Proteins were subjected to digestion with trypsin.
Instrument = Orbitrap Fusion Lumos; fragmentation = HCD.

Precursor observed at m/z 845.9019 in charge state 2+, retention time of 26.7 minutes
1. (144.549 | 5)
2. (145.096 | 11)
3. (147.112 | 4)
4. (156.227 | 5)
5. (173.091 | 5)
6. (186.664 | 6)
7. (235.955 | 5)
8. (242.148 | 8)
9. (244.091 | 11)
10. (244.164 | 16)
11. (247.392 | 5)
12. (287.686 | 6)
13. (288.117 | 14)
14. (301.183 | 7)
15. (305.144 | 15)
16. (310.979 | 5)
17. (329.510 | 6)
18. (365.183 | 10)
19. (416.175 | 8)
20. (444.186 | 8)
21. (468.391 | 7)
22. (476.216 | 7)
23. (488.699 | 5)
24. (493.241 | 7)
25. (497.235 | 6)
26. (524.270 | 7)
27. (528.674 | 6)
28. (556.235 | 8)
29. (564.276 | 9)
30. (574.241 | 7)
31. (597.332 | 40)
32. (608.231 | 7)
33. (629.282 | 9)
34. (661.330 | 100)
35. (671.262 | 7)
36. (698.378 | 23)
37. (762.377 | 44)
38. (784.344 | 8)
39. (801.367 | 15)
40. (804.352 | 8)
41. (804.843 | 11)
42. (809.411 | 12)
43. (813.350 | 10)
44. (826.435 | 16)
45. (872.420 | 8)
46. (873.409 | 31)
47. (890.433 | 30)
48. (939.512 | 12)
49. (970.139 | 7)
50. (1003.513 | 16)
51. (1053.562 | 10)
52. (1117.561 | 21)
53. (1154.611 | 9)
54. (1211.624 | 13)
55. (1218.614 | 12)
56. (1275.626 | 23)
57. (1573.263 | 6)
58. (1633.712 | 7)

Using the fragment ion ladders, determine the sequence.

Precursor record: m/z 845.9019 | charge 2+ | neutral mass 1689.789 Da.

Reading from the C-terminal end, the y series starts at water plus a proton (19.018):
y1 147.112: +128.094 = K
y3 365.183: +218.071 = a gap that fits A + M(+15.99), or M + S (order open)
y4 493.241: +128.058 = Q
y5 564.276: +71.035 = A
y6 661.330: +97.054 = P
y7 762.377: +101.047 = T
y8 890.433: +128.056 = Q
y9 1003.513: +113.080 = L/I
y10 1117.561: +114.048 = N
y11 1218.614: +101.053 = T
y12 1275.626: +57.012 = G
Beyond the last y ion, up to the whole peptide (MH+): 415.17 = a gap, left open

From the N-terminus, the b series, with one proton (1.007) as its origin:
b2 173.091: +172.084 = a gap that fits A + T (order open)
b3 288.117: +115.026 = D
b4 416.175: +128.058 = Q
b6 574.241: +158.066 = a gap that fits A + S, or G + T (order open)
b8 801.367: +227.126 = a gap that fits A + R, or L/I + N, or Q + V (order open)

Partial sequence: <172.084>DQGTNLQTPAQ<218.071>K. Leu and Ile weigh the same, so both are written L.

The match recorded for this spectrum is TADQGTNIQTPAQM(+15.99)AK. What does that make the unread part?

172.084 = TA (calculated 172.085)
218.071 = M(+15.99)A (calculated 218.073)
Whole peptide: calculated 1689.799 Da, measured 1689.789.

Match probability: 99%
Peaks accounted for:
| m/z | ion |
|---|---|
| 145.10 | a2 |
| 147.11 | y1 |
| 173.09 | b2 |
| 242.15 | internal-IQ |
| 244.09 | internal-DQ |
| 288.12 | b3 |
| 301.18 | y3-CH4SO |
| 365.18 | y3 |
| 416.18 | b4 |
| 444.19 | internal-PAQM(+15.99) |
| 476.22 | y4-NH3 |
| 493.24 | y4 |
| 556.24 | b6-H2O |
| 564.28 | y5 |
| 574.24 | b6 |
| 597.33 | y6-CH4SO |
| 661.33 | y6 |
| 671.26 | b7-NH3 |
| 698.38 | y7-CH4SO |
| 762.38 | y7 |
| 784.34 | b8-NH3 |
| 801.37 | b8 |
| 826.44 | y8-CH4SO |
| 872.42 | y8-H2O |
| 873.41 | y8-NH3 |
| 890.43 | y8 |
| 1003.51 | y9 |
| 1053.56 | y10-CH4SO |
| 1117.56 | y10 |
| 1154.61 | y11-CH4SO |
| 1211.62 | y12-CH4SO |
| 1218.61 | y11 |
| 1275.63 | y12 |